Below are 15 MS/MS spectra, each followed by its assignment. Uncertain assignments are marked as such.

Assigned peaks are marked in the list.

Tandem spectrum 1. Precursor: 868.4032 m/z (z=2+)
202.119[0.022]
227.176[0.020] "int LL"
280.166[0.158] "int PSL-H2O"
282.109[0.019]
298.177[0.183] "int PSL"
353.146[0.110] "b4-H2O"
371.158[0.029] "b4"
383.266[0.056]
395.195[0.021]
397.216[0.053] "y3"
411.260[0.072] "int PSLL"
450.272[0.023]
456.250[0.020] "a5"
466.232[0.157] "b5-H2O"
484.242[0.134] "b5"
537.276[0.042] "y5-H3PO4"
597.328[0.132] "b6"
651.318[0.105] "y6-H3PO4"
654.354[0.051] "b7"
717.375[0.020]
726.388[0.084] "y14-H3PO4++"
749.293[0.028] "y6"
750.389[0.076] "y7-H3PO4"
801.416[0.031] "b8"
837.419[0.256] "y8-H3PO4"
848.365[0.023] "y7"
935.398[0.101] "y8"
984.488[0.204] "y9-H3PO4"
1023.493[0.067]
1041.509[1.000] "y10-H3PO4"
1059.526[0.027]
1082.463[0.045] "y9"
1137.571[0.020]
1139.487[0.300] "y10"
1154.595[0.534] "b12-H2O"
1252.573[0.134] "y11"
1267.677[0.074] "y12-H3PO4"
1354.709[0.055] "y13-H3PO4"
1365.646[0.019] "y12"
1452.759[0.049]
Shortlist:
1. ADPSLLGFSVNAS[Phospho]SER[Label:13C(6)] - very likely
2. ADPSLLGFSVNASS[Phospho]ER[Label:13C(6)] - long shot
Elemental formula: C64[13C]6H113N20O29P
Share of listed intensity explained: 93%
Bonds covered: 8 of 15
Species: Homo sapiens

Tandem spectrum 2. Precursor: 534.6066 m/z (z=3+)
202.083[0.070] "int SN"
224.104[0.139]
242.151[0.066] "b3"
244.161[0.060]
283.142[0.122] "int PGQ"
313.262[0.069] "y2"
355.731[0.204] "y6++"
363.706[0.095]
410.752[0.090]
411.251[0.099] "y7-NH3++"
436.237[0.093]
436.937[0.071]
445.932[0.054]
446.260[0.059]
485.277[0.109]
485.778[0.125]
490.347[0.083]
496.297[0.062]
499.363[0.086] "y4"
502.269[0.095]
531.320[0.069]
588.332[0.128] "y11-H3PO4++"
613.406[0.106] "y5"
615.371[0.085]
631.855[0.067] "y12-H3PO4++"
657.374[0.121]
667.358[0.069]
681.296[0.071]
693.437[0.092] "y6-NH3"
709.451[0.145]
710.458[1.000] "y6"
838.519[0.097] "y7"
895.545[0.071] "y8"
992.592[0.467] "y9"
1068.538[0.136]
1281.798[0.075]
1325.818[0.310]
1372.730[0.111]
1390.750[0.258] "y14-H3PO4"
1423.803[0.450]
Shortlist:
1. LGASNS[Phospho]PGQPNSVK[Label:2H(4)]R[Label:13C(6)] - near certain
Elemental formula: C56[13C]6H103[2H]4N22O25P
Share of listed intensity explained: 52%
Bonds covered: 8 of 14
Species: Homo sapiens

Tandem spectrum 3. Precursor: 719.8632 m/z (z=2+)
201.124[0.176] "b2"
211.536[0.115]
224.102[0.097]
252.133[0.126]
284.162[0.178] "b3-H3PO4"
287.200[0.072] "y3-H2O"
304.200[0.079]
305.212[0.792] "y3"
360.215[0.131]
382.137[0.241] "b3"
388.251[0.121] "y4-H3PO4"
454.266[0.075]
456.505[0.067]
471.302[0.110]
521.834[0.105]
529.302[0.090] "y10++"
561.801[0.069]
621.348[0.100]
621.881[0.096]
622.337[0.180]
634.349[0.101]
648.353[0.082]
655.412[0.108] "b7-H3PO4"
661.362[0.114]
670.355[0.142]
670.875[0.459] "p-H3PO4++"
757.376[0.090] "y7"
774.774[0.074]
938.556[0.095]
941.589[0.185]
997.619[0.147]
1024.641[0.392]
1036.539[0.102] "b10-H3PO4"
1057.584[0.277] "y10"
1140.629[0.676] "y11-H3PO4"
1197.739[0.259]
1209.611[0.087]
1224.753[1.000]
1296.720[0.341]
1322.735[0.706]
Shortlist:
1. TVT[Phospho]PAK[Label:2H(4)]AVTT[Phospho]PGK[Label:2H(4)] - likely

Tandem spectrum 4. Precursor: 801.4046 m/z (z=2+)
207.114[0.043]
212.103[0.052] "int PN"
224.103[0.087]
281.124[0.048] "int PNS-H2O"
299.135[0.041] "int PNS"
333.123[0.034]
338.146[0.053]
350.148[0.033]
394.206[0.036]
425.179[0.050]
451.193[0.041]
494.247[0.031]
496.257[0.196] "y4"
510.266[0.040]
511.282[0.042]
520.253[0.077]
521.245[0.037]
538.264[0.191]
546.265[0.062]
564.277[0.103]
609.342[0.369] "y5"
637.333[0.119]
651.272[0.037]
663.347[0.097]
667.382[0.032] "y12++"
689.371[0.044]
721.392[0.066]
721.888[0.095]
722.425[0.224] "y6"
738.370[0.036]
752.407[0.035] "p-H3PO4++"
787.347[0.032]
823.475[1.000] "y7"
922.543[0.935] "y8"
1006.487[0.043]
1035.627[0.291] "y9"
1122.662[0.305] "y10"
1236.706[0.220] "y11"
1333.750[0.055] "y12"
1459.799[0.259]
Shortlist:
1. TS[Phospho]PNSLVTILNNSR[Label:13C(6)] - likely
2. T[Phospho]SPNSLVTILNNSR[Label:13C(6)] - long shot
Species: Homo sapiens

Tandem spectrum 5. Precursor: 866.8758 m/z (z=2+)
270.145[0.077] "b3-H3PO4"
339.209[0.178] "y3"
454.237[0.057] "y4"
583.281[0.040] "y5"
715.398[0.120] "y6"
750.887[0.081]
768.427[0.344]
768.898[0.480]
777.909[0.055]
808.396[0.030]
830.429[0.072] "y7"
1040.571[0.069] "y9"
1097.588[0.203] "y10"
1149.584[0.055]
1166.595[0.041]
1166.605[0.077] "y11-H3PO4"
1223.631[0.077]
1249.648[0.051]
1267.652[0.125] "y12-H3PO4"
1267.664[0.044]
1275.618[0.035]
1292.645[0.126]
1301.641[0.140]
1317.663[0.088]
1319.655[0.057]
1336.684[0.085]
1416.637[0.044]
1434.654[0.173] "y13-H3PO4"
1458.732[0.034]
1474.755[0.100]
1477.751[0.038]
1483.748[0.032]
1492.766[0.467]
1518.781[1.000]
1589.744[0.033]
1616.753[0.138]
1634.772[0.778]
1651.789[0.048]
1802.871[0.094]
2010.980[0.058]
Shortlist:
1. SIS[Phospho]TS[Phospho]GPLDK[Label:2H(4)]EDTGR[Label:13C(6)] - toss-up
2. S[Phospho]ISTS[Phospho]GPLDK[Label:2H(4)]EDTGR[Label:13C(6)] - long shot
3. SIS[Phospho]T[Phospho]SGPLDK[Label:2H(4)]EDTGR[Label:13C(6)] - long shot
Species: Homo sapiens

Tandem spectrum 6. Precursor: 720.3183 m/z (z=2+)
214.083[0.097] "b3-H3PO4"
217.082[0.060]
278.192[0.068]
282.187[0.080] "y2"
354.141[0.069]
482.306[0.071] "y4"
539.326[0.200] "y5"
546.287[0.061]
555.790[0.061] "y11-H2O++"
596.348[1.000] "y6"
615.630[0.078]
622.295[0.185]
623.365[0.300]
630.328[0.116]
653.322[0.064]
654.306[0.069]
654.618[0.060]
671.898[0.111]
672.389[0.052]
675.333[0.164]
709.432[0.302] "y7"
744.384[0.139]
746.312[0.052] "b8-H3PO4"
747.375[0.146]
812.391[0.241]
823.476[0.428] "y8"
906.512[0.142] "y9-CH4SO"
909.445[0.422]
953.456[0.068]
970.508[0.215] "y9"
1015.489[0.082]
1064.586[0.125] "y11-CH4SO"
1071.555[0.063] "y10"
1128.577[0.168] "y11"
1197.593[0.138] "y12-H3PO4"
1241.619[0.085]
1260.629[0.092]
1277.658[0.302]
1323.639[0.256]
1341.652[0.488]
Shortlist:
1. SGS[Phospho]GTM[Oxidation]NLGGSLTR[Label:13C(6)] - toss-up
2. S[Phospho]GSGTM[Oxidation]NLGGSLTR[Label:13C(6)] - toss-up
Species: Homo sapiens

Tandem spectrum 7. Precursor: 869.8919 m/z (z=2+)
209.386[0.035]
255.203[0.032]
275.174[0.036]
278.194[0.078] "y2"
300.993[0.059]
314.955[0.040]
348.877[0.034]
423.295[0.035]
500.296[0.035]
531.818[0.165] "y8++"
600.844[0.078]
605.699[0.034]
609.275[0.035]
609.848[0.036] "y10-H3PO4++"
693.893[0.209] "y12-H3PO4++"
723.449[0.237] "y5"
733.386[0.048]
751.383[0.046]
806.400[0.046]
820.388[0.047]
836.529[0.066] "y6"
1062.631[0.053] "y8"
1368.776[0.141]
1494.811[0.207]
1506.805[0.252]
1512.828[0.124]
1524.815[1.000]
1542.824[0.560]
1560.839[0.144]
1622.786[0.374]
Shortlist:
1. SS[Phospho]PASS[Phospho]PELPWR[Label:13C(6)]PR[Label:13C(6)] - likely
2. S[Phospho]SPASS[Phospho]PELPWR[Label:13C(6)]PR[Label:13C(6)] - long shot
3. SS[Phospho]PAS[Phospho]SPELPWR[Label:13C(6)]PR[Label:13C(6)] - long shot

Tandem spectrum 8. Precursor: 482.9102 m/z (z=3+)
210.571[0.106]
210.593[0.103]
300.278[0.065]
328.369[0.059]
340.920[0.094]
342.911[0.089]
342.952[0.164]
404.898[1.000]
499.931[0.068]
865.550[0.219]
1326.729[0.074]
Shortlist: unknown

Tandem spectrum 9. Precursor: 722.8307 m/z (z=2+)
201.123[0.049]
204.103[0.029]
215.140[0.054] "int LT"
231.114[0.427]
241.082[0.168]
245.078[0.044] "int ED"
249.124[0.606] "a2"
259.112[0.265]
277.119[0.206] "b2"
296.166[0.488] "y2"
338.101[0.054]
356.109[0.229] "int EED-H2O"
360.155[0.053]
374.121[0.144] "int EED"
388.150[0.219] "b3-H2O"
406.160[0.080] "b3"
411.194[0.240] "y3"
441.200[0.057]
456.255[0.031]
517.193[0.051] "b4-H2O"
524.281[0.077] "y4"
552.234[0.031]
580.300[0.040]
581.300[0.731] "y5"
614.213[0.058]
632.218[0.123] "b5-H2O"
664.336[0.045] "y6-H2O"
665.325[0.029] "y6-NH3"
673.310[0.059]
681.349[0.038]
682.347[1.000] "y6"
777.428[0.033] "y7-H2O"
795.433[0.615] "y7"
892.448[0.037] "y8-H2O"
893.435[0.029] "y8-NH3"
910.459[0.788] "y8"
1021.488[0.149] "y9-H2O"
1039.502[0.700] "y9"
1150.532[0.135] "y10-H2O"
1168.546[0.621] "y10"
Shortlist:
1. EFEEDLTGIDDR[Label:13C(6)] - near certain
Elemental formula: C54[13C]6H91N15O26
Share of listed intensity explained: 85%
Bonds covered: 9 of 11
Species: Homo sapiens

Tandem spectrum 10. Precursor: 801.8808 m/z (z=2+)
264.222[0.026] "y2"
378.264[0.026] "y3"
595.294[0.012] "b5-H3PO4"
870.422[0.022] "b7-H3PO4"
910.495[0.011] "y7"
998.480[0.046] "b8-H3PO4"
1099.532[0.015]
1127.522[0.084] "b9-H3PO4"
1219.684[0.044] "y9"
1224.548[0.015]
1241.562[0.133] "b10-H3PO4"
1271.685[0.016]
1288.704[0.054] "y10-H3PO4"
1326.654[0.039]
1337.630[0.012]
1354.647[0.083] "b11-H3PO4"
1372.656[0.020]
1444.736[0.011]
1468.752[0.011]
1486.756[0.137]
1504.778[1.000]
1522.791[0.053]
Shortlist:
1. SES[Phospho]FR[Label:13C(6)]FQQENLK[Label:2H(4)] - toss-up
2. S[Phospho]ESFR[Label:13C(6)]FQQENLK[Label:2H(4)] - long shot
Species: Homo sapiens

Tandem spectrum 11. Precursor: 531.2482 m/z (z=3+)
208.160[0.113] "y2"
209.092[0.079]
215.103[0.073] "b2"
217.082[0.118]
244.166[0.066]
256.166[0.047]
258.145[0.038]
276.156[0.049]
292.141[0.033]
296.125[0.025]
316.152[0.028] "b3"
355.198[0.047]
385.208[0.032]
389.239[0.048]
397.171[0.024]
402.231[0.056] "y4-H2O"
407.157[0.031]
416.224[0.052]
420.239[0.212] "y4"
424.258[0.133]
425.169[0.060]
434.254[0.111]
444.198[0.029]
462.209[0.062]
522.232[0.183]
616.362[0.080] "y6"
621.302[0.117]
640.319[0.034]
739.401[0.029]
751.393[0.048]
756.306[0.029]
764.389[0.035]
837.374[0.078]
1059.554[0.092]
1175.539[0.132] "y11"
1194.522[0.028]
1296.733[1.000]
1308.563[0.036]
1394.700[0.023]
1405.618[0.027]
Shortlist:
1. DVTTPGHST[Phospho]PVPDGK[Label:2H(4)] - likely
2. DVTTPGHS[Phospho]TPVPDGK[Label:2H(4)] - long shot

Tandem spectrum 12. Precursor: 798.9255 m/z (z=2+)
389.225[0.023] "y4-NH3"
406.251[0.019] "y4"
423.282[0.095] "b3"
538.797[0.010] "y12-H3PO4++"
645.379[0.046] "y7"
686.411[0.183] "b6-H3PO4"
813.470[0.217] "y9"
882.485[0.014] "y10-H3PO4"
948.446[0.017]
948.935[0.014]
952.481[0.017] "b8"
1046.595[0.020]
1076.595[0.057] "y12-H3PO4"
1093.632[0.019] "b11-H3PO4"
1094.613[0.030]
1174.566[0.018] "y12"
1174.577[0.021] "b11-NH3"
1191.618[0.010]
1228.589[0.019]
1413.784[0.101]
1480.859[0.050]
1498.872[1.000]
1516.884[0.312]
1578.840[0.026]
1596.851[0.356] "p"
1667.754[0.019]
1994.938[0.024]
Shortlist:
1. LFR[Label:13C(6)]PPS[Phospho]PAPAAPGAR[Label:13C(6)] - very likely
Elemental formula: C57[13C]12H110N21O20P
Share of listed intensity explained: 40%
Bonds covered: 4 of 14
Species: Homo sapiens

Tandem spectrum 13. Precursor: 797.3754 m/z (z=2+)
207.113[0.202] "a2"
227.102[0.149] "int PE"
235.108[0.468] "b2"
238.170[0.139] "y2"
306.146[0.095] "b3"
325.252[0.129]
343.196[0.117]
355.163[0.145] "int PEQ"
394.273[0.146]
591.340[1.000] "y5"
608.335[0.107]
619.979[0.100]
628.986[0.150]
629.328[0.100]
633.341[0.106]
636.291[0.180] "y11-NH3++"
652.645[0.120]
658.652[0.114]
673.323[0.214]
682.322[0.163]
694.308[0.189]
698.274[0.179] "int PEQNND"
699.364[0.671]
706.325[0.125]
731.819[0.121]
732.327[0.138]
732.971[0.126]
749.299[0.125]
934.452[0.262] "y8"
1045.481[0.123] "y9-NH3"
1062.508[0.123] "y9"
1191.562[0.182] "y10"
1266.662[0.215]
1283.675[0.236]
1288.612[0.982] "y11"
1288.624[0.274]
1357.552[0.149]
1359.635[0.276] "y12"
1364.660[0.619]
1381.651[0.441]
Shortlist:
1. YAAPEQNNDPQQSK[Label:2H(4)] - near certain
Elemental formula: C66H96[2H]4N20O26
Share of listed intensity explained: 47%
Bonds covered: 7 of 13
Species: Homo sapiens

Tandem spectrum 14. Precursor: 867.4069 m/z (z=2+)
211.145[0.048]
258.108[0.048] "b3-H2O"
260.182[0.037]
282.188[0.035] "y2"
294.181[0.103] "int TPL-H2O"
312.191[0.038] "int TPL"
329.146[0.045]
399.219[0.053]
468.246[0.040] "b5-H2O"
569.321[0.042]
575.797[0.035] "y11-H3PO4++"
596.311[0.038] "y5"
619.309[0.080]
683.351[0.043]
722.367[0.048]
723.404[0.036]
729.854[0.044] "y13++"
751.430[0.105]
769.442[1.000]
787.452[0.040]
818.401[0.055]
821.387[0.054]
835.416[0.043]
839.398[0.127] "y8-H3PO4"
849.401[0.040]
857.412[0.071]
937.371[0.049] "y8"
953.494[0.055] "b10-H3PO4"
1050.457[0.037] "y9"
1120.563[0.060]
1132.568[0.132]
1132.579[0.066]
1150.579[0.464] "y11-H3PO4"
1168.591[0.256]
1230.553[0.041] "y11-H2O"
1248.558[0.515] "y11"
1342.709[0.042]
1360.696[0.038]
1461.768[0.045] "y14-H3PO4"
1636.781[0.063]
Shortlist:
1. SSTPLPTIS[Phospho]SSAENTR[Label:13C(6)] - toss-up
2. SSTPLPTISS[Phospho]SAENTR[Label:13C(6)] - toss-up
Species: Homo sapiens

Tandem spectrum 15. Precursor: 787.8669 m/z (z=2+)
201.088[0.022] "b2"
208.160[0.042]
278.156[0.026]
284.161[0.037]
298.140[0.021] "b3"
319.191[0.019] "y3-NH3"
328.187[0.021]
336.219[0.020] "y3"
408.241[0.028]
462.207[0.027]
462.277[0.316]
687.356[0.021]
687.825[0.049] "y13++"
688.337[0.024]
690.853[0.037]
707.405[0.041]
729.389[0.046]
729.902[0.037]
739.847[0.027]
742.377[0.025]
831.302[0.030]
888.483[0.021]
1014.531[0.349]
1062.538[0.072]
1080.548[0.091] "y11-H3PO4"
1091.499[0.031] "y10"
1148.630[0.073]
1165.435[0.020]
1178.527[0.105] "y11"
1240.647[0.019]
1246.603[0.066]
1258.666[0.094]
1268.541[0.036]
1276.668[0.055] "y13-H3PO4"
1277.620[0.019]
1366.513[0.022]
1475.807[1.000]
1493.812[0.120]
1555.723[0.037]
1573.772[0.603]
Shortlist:
1. AEPVSSTEAS[Phospho]SLGQK[Label:2H(4)] - long shot
2. AEPVSSTEASS[Phospho]LGQK[Label:2H(4)] - long shot
3. AEPVSS[Phospho]TEASSLGQK[Label:2H(4)] - long shot
4. AEPVSST[Phospho]EASSLGQK[Label:2H(4)] - long shot

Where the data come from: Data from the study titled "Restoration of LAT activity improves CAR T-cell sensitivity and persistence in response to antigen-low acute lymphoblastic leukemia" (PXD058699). The sample was taken from Homo sapiens. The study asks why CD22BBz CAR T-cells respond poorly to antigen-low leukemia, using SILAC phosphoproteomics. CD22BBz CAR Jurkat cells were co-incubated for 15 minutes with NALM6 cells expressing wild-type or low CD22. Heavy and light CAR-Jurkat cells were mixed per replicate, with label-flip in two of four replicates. The digesting enzyme was trypsin. The data come from Q Exactive HF-X. These are deconvoluted peaks, so an ion of higher charge, the precursor included, can appear at its 1+ m/z.